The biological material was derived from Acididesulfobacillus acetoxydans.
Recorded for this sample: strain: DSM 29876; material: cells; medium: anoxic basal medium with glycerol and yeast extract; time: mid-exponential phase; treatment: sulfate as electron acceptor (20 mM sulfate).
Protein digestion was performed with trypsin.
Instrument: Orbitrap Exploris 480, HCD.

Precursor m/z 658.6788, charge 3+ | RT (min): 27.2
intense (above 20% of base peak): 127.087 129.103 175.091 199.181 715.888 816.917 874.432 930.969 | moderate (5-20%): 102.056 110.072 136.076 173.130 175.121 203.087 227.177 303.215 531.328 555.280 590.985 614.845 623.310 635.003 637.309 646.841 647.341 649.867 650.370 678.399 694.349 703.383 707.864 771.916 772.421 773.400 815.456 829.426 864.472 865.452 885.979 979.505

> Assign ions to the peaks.
y15++ at 874.432, a2 at 199.181, y14++ at 816.917, y12++ at 715.888, MA-CO internal at 175.091, y16++ at 930.969, y11++ at 650.370, y13++ at 773.400, y2 at 303.215, y1 at 175.121, b2 at 227.177, MA internal at 203.087, y10++ at 614.845, E immonium at 102.056

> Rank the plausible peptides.
LLDSDMAPLVAREMEKR [0.99]

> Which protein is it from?
Coenzyme A disulfide reductase (DEACI_2851, A0A8S0W420), residues 195 to 211.